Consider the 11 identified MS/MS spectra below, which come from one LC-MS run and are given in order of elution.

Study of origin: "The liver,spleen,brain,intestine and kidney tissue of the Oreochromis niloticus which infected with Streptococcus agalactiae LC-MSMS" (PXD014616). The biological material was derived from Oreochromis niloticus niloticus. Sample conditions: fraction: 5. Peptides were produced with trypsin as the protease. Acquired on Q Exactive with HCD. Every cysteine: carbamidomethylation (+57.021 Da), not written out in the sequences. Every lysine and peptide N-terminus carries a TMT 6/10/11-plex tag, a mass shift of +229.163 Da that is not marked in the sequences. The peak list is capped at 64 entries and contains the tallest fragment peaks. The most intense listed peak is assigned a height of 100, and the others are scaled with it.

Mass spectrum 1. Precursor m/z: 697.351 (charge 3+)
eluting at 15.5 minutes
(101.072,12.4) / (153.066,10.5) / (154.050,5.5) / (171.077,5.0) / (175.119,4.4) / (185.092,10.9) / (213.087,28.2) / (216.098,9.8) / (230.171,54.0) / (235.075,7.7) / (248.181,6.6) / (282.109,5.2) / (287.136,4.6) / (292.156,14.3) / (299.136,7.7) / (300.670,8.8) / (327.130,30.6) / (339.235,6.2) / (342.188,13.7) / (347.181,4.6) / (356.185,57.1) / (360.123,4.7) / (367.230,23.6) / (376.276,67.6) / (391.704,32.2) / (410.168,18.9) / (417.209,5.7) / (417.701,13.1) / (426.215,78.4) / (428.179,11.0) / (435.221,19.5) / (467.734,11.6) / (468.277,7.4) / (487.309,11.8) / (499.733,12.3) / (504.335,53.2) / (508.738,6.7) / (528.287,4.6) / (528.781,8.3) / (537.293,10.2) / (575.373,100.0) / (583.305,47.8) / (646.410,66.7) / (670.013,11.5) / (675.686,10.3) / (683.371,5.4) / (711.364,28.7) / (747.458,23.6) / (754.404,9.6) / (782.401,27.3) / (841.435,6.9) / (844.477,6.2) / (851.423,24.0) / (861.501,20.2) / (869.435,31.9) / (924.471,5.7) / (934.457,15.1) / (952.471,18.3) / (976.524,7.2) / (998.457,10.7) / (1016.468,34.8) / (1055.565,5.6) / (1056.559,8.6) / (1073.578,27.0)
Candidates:
1. HTDQASM[Oxidation]PDNTAAQK at M+1 (prob. 0.99)
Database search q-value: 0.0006 | Protein match: Myosin-9 (MYH9, A0A669EBV6) | Protein positions: 356-370
Peaks accounted for: 376.28 is y1+; 504.34 is y2+; 575.37 is y3+; 646.41 is y4+; 747.46 is y5+; 861.50 is y6+; 976.52 is y7+; 1073.58 is y8+; 537.29 is y8++; 367.23 is b1+; 468.28 is b2+; 583.31 is b3+; 292.16 is b3++; 711.36 is b4+; 356.19 is b4++; 782.40 is b5+; 391.70 is b5++; 869.44 is b6+; 435.22 is b6++; 1016.47 is b7+; 508.74 is b7++; 487.31 is y2-NH3+; 844.48 is y6-NH3+; 1055.57 is y8-H2O+; 1056.56 is y8-NH3+; 528.29 is y8-H2O++; 528.78 is y8-NH3++; 347.18 is b4-H2O++; 851.42 is b6-H2O+; 426.22 is b6-H2O++; 952.47 is b7-CH4SO+; 998.46 is b7-H2O+; 499.73 is b7-H2O++; 339.24 is a1+; 683.37 is a4+; 754.40 is a5+; 841.44 is a6+; 675.69 is parent-CH4SO+++; 185.09 is internal-PD-CO; 213.09 is internal-PD; 216.10 is internal-NT; 235.08 is internal-SM[Oxidation]; 287.14 is internal-QAS; 327.13 is internal-PDN; 360.12 is internal-M[Oxidation]PD; 428.18 is internal-PDNT; 101.07 is imm(Q); 230.17 is cleaved tag

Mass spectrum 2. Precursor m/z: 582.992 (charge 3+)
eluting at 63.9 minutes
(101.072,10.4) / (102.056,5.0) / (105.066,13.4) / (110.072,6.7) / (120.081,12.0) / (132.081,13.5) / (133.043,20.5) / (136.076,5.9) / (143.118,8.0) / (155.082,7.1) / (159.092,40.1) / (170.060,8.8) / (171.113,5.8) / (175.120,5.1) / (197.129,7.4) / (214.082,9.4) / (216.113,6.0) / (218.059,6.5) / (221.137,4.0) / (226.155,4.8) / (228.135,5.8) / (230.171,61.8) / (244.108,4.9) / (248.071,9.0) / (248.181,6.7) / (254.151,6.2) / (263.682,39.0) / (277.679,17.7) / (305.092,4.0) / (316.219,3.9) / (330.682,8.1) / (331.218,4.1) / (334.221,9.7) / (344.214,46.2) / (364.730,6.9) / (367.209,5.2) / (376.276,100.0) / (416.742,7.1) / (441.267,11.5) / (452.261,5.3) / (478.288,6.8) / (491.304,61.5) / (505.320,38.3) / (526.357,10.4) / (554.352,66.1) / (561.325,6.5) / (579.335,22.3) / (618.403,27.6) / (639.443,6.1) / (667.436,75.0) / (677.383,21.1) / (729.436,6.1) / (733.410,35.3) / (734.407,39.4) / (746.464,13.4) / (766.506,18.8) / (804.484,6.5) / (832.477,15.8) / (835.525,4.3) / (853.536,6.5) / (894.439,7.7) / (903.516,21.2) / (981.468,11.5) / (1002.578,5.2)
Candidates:
1. NPIIVSCGWDK (prob. 0.99)
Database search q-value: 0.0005 | Cleavage: one end was not made by the enzyme
Peaks accounted for: 376.28 is y1+; 491.30 is y2+; 677.38 is y3+; 734.41 is y4+; 894.44 is y5+; 981.47 is y6+; 344.21 is b1+; 441.27 is b2+; 554.35 is b3+; 667.44 is b4+; 766.51 is b5+; 853.54 is b6+; 330.68 is y3-NH3++; 835.53 is b6-H2O+; 316.22 is a1+; 526.36 is a3+; 639.44 is a4+; 216.11 is internal-GW-CO; 218.06 is internal-CG; 244.11 is internal-GW; 248.07 is internal-SC; 305.09 is internal-SCG; 133.04 is imm(C(cam)); 159.09 is imm(W); 230.17 is cleaved tag

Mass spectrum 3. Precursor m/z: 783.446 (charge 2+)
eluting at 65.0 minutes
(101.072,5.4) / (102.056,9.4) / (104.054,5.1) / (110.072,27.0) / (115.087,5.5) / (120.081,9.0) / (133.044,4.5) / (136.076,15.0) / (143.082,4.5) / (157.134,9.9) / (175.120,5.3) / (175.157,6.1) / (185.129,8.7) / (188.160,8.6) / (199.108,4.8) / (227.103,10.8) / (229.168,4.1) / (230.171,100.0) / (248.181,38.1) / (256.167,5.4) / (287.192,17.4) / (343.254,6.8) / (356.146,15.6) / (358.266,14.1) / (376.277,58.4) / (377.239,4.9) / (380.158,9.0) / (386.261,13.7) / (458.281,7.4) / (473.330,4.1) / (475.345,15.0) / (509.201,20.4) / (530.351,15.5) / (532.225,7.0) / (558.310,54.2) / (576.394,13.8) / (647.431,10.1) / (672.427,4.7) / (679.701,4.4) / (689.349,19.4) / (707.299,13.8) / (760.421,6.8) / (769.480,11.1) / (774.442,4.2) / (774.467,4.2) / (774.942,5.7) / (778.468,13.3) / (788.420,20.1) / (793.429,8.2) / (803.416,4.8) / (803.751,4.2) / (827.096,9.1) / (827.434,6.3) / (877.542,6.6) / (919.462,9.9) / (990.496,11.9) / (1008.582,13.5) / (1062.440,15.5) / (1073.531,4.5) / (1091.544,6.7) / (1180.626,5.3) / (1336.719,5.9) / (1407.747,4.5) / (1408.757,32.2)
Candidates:
1. GVGDMVMATVK (prob. 0.99)
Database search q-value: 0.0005 | Protein match: Large ribosomal subunit protein uL14 (RPL23, A0A669DH95) | Protein positions: 56-66 | Cleavage: one end was not made by the enzyme
Peaks accounted for: 376.28 is y1+; 475.35 is y2+; 576.39 is y3+; 647.43 is y4+; 778.47 is y5+; 877.54 is y6+; 1008.58 is y7+; 1180.63 is y9+; 287.19 is b1+; 386.26 is b2+; 558.31 is b4+; 689.35 is b5+; 788.42 is b6+; 919.46 is b7+; 990.50 is b8+; 1091.54 is b9+; 1073.53 is b9-H2O+; 358.27 is a2+; 760.42 is a6+; 774.44 is parent-H2O++; 104.05 is imm(M); 230.17 is cleaved tag; 774.94 is parent-H2O++ isotope

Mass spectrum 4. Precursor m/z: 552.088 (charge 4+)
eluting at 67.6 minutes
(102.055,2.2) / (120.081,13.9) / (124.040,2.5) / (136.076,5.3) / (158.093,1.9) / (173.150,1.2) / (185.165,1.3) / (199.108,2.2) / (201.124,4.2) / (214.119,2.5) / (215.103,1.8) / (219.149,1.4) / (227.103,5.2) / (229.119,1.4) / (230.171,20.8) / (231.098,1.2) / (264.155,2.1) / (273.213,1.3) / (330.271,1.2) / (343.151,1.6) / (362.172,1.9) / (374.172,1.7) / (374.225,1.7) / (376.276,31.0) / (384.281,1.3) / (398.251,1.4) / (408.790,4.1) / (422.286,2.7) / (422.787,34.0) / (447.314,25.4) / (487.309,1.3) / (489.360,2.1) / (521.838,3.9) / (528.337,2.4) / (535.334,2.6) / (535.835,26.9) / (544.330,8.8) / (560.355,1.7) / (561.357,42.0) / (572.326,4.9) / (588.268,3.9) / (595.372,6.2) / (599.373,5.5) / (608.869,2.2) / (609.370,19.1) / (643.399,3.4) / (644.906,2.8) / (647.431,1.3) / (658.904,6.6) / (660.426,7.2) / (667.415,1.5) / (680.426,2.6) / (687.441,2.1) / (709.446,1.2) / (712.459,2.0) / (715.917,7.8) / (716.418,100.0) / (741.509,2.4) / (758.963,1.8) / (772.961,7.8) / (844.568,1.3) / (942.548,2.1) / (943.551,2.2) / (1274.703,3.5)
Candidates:
1. GSLKPEFVDIVNAK at M+1 (prob. 0.99)
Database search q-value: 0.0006 | Protein match: Triosephosphate isomerase (TPI1, A0A669CAW6) | Protein positions: 233-246
Peaks accounted for: 376.28 is y1+; 447.31 is y2+; 561.36 is y3+; 660.43 is y4+; 374.23 is b2+; 487.31 is b3+; 844.57 is b4+; 422.79 is b4++; 535.84 is b6++; 609.37 is b7++; 658.90 is b8++; 716.42 is b9++; 772.96 is b10++; 544.33 is y3-NH3+; 643.40 is y4-NH3+; 199.11 is internal-PE-CO; 201.12 is internal-SL; 214.12 is internal-VN; 215.10 is internal-VD; 227.10 is internal-PE; 229.12 is internal-DI; 362.17 is internal-FVD; 374.17 is internal-PEF; 588.27 is internal-PEFVD; 102.06 is imm(E); 120.08 is imm(F); 230.17 is cleaved tag

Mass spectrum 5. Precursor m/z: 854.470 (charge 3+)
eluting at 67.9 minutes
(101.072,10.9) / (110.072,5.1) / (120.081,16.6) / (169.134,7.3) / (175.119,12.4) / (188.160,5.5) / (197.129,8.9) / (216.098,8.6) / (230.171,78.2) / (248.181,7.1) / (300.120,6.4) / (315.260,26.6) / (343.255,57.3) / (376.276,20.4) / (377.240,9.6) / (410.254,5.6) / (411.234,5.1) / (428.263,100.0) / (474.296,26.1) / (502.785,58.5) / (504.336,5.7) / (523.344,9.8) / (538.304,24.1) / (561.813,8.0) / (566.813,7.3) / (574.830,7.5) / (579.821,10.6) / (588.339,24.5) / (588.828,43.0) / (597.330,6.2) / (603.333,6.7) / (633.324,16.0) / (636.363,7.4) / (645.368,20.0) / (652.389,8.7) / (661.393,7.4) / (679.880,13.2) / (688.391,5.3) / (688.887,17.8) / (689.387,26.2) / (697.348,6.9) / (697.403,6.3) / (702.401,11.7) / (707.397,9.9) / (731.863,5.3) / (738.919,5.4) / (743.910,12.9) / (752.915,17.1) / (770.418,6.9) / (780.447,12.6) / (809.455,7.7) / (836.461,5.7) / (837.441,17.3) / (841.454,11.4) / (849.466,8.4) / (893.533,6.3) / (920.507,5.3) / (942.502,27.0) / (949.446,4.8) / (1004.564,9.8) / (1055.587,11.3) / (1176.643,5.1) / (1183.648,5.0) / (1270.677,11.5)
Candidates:
1. KACADATLSQITANIDPVGR at M+2 (prob. 0.90)
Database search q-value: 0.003
Peaks accounted for: 175.12 is y1+; 428.26 is y4+; 770.42 is y7+; 841.45 is y8+; 942.50 is y9+; 1055.59 is y10+; 1183.65 is y11+; 1270.68 is y12+; 1004.56 is b5+; 502.79 is b5++; 538.30 is b6++; 1176.64 is b7+; 588.83 is b7++; 645.37 is b8++; 688.89 is b9++; 752.92 is b10++; 809.46 is b11++; 410.25 is y4-H2O+; 411.23 is y4-NH3+; 579.82 is b7-H2O++; 636.36 is b8-H2O++; 679.88 is b9-H2O++; 743.91 is b10-H2O++; 169.13 is internal-PV-CO; 197.13 is internal-PV; 216.10 is internal-SQ; 101.07 is imm(Q); 230.17 is cleaved tag; 689.39 is b9++ isotope

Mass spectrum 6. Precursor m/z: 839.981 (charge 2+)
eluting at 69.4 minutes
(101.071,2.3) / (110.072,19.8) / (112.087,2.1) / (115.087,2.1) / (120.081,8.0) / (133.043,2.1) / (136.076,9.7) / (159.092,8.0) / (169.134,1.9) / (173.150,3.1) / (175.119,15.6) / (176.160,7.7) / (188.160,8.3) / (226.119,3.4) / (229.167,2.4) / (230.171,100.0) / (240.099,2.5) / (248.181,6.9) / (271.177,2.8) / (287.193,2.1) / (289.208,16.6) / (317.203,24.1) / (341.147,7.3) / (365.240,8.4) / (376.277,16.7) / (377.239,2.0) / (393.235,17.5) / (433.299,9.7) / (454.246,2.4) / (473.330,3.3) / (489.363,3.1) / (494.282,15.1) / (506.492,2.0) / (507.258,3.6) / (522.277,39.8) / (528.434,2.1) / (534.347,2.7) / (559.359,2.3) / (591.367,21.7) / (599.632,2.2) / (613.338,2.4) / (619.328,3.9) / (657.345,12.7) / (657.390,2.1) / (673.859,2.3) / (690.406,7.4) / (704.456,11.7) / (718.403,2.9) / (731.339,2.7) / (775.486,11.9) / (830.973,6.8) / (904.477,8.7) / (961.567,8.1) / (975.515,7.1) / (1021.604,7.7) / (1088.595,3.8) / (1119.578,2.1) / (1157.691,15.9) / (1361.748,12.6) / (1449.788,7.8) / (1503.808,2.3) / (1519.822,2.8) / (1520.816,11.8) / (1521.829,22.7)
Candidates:
1. YEPVWAIGTGK (prob. 0.99)
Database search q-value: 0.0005 | Protein match: Triosephosphate isomerase (TPI1, A0A669F593) | Protein positions: 164-174 | Cleavage: one end was not made by the enzyme
Peaks accounted for: 376.28 is y1+; 433.30 is y2+; 534.35 is y3+; 591.37 is y4+; 704.46 is y5+; 775.49 is y6+; 961.57 is y7+; 1157.69 is y9+; 393.24 is b1+; 522.28 is b2+; 619.33 is b3+; 718.40 is b4+; 904.48 is b5+; 975.52 is b6+; 1088.60 is b7+; 365.24 is a1+; 494.28 is a2+; 690.41 is a4+; 830.97 is parent-H2O++; 454.25 is internal-PVWA; 136.08 is imm(Y); 159.09 is imm(W); 230.17 is cleaved tag

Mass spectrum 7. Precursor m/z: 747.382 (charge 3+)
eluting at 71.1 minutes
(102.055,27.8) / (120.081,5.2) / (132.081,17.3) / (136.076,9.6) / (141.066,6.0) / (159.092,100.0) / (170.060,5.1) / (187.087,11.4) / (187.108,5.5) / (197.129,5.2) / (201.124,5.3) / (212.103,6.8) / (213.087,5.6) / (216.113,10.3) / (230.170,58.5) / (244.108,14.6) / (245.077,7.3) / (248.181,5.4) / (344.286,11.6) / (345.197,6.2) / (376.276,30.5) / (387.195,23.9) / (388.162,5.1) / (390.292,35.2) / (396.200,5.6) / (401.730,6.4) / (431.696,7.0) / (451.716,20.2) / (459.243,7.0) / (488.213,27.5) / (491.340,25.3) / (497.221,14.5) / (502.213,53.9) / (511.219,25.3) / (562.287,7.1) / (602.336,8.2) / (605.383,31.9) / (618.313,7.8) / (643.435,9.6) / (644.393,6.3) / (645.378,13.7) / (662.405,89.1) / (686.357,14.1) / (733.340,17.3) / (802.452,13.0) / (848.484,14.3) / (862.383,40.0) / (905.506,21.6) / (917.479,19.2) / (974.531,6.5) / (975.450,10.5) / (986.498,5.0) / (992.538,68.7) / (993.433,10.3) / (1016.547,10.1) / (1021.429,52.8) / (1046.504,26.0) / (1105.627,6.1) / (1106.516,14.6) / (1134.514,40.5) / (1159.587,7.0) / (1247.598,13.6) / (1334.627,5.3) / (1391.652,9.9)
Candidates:
1. DLCDELALVDVM[Oxidation]EDK at M+1 (prob. 0.90)
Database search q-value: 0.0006 | Protein match: L-lactate dehydrogenase (LDHA, A0A669ERP8) | Protein positions: 62-76
Peaks accounted for: 376.28 is y1+; 345.20 is b1+; 618.31 is b3+; 733.34 is b4+; 862.38 is b5+; 1046.50 is b7+; 1159.59 is b8+; 602.34 is y3-H2O+; 802.45 is y5-CH4SO+; 917.48 is y6-CH4SO+; 1016.55 is y7-CH4SO+; 102.06 is imm(E); 230.17 is cleaved tag

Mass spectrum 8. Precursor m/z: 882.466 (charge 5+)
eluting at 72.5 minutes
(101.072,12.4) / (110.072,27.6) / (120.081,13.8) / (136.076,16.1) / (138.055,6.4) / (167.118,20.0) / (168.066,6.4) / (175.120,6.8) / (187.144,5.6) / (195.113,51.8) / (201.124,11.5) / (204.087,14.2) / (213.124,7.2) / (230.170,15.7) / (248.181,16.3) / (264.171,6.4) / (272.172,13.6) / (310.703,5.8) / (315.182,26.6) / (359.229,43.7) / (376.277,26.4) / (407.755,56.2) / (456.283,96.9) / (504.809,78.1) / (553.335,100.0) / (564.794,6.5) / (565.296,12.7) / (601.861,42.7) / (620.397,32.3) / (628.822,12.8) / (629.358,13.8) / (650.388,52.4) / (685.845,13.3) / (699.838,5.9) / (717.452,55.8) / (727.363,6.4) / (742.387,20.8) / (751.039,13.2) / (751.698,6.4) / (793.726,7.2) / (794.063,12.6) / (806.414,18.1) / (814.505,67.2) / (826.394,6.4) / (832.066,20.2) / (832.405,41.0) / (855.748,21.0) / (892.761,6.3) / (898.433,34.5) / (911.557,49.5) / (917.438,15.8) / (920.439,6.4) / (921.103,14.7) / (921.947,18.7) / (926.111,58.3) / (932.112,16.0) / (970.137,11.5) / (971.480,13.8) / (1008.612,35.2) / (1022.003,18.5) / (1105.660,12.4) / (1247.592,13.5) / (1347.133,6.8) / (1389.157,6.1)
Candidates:
1. RQDWNAQQNLQCAVTHAAGN[Deamidated]AQTIVTPPPPPPPPFK at M+2 (prob. 0.85)
Peaks accounted for: 376.28 is y1+; 620.40 is y3+; 310.70 is y3++; 717.45 is y4+; 359.23 is y4++; 814.51 is y5+; 407.76 is y5++; 911.56 is y6+; 456.28 is y6++; 1008.61 is y7+; 504.81 is y7++; 1105.66 is y8+; 553.34 is y8++; 601.86 is y9++; 650.39 is y10++; 629.36 is b3+; 315.18 is b3++; 564.79 is b7++; 628.82 is b8++; 685.85 is b9++; 742.39 is b10++; 806.41 is b11++; 921.95 is b13++; 971.48 is b14++; 1022.00 is b15++; 727.36 is b16+++; 751.04 is b17+++; 793.73 is b19+++; 1247.59 is b20++; 832.07 is b20+++; 855.75 is b21+++; 898.43 is b22+++; 932.11 is b23+++; 1389.16 is b23-NH3++; 167.12 is internal-PP-CO; 195.11 is internal-PP; 201.12 is internal-VT; 101.07 is imm(Q); 110.07 is imm(H); 120.08 is imm(F); 230.17 is cleaved tag; 565.30 is b7++ isotope; 794.06 is b19+++ isotope; 832.41 is b20+++ isotope

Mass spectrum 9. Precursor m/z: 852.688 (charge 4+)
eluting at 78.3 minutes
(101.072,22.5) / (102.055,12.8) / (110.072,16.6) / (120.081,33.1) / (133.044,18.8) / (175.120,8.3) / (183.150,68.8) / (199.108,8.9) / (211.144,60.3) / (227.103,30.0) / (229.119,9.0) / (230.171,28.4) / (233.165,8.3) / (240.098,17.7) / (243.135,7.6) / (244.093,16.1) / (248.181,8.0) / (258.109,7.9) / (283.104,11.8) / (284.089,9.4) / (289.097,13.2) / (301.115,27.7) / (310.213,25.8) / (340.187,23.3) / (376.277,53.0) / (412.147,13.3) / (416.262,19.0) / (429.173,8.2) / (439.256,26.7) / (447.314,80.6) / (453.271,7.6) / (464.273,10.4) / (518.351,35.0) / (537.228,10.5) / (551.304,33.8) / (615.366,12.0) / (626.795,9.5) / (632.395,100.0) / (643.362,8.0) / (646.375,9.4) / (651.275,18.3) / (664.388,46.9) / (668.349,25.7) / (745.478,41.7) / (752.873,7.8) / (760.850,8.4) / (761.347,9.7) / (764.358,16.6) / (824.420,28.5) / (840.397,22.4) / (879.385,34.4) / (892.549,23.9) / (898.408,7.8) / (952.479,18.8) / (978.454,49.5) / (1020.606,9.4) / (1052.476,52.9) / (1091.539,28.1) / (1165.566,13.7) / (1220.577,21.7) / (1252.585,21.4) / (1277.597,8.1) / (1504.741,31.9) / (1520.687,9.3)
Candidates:
1. YASICQQN[Deamidated]GLVPIVEPEILPDGDHDLQR at M+1 (prob. 0.85)
Protein match: Fructose-bisphosphate aldolase (ALDOB, A0A669CWB8) | Protein positions: 229-256
Peaks accounted for: 175.12 is y1+; 416.26 is y3+; 668.35 is y5+; 840.40 is y7+; 1052.48 is y9+; 1165.57 is y10+; 1504.74 is y13+; 752.87 is y13++; 464.27 is b2+; 551.30 is b3+; 664.39 is b4+; 824.42 is b5+; 952.48 is b6+; 1252.59 is b9+; 646.38 is b4-H2O+; 301.12 is internal-QN[Deamidated]G; 310.21 is internal-LVP; 340.19 is internal-PEI; 429.17 is internal-QQN[Deamidated]G; 439.26 is internal-PIVE; 453.27 is internal-PEIL; 101.07 is imm(Q); 102.06 is imm(E); 110.07 is imm(H); 133.04 is imm(C(cam)); 230.17 is cleaved tag

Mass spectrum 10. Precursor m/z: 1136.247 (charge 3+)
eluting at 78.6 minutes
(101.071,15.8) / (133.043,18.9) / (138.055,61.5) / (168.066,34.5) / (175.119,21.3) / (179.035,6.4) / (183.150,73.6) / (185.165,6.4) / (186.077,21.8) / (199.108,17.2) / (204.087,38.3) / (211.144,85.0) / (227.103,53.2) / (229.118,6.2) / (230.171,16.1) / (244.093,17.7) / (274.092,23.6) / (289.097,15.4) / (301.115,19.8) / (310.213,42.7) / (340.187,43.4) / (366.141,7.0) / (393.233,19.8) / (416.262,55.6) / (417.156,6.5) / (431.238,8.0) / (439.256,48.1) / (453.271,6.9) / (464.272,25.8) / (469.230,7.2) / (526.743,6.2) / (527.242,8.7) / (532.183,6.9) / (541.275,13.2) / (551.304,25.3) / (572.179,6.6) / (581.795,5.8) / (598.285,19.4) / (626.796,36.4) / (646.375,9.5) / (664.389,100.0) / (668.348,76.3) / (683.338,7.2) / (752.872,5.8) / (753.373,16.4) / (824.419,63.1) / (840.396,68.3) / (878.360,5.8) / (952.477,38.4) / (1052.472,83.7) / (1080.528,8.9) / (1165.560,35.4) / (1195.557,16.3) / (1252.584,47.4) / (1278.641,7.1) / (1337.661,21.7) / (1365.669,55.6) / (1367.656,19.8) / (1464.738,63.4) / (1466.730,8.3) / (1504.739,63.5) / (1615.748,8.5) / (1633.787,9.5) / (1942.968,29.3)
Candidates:
1. YASICQQN[Deamidated]GLVPIVEPEILPDGDHDLQR (prob. 0.98)
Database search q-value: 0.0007 | Protein match: Fructose-bisphosphate aldolase (ALDOB, A0A669CWB8) | Protein positions: 229-256
Peaks accounted for: 175.12 is y1+; 416.26 is y3+; 668.35 is y5+; 840.40 is y7+; 1052.47 is y9+; 526.74 is y9++; 1165.56 is y10+; 1278.64 is y11+; 1504.74 is y13+; 752.87 is y13++; 1633.79 is y14+; 393.23 is b1+; 464.27 is b2+; 551.30 is b3+; 664.39 is b4+; 824.42 is b5+; 952.48 is b6+; 1080.53 is b7+; 1195.56 is b8+; 1252.58 is b9+; 1365.67 is b10+; 1464.74 is b11+; 646.38 is b4-H2O+; 183.15 is internal-PI-CO; 199.11 is internal-EP-CO; 211.14 is internal-PI; 227.10 is internal-EP; 229.12 is internal-VE; 244.09 is internal-QN[Deamidated]; 289.10 is internal-CQ; 301.12 is internal-QN[Deamidated]G; 310.21 is internal-LVP; 340.19 is internal-PEI; 417.16 is internal-CQQ; 439.26 is internal-PIVE; 453.27 is internal-PEIL; 469.23 is internal-EPEI; 532.18 is internal-CQQN[Deamidated]; 101.07 is imm(Q); 133.04 is imm(C(cam)); 230.17 is cleaved tag

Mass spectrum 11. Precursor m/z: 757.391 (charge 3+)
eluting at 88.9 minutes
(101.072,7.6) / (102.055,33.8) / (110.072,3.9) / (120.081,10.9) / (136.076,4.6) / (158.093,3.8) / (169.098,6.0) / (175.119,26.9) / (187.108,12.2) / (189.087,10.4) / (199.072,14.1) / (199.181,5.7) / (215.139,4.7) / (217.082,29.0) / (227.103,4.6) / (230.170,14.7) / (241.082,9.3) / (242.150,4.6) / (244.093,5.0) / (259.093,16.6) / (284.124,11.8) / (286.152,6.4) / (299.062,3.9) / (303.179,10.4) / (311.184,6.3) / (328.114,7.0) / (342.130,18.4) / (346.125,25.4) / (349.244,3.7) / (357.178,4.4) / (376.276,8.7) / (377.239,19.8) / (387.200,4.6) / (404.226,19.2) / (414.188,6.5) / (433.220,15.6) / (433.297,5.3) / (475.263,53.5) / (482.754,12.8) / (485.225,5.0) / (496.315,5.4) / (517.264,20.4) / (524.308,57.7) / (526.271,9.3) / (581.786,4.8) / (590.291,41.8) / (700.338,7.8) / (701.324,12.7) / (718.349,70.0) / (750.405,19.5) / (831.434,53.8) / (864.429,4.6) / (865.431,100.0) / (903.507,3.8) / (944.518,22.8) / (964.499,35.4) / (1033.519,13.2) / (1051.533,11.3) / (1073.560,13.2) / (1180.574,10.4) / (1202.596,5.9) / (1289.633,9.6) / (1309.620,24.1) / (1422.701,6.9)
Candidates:
1. FYPEDVAEELIQEATQR at M+3 (prob. 0.99)
Protein match: Moesin b (LOC100702004, A0A669DSW9) | Protein positions: 110-126
Peaks accounted for: 175.12 is y1+; 303.18 is y2+; 404.23 is y3+; 475.26 is y4+; 864.43 is y15++; 377.24 is b1+; 1051.53 is b7+; 1180.57 is b8+; 1309.62 is b9+; 1422.70 is b10+; 158.09 is y1-NH3+; 286.15 is y2-NH3+; 387.20 is y3-NH3+; 1033.52 is b7-H2O+; 349.24 is a1+; 342.13 is internal-PED; 101.07 is imm(Q); 102.06 is imm(E); 120.08 is imm(F); 136.08 is imm(Y); 230.17 is cleaved tag